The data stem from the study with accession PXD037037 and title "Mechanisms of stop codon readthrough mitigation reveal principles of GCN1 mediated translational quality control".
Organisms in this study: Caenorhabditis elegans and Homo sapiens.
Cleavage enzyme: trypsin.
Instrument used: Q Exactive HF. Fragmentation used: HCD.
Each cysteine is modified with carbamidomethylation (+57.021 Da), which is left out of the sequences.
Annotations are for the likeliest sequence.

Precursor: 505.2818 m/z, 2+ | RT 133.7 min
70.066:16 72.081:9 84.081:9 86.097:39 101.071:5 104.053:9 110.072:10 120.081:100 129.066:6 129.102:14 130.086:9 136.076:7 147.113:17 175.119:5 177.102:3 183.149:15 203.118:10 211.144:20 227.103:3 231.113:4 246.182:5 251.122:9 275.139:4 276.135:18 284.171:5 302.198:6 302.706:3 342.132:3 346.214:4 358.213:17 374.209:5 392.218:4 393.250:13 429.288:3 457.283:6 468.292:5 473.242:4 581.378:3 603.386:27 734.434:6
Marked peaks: Imm-P (70.066), Imm-V (72.081), Imm-K-NH3 (84.081), Imm-L/I (86.097), a2 (101.071), Imm-M (104.053), Imm-F (120.081), b2 (129.066), y1-H2O (129.102), y1-NH3 (130.086), y1 (147.113), internal PI-CO (183.149), internal PI (211.144), y2 (246.182), b3 (276.135), y5++ (302.198), internal PIF (358.213), y3 (393.250), internal PIFV (457.283), y5 (603.386), y6 (734.434)
Possible peptides:
#1 AGFMPIFVK, high
Modifications: none | Formula: C50H76N10O10S | Monoisotopic mass: 1008.5467 Da | Explained intensity: 80% | Backbone bonds with an ion: 6 of 8 | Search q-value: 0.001 | From protein: 28S ribosomal protein S18c, mitochondrial (mrps-18.c, Q22483) | Protein positions: 108-116 | Species: Caenorhabditis elegans | Stretches of unproven order: A1-G2, P5-I6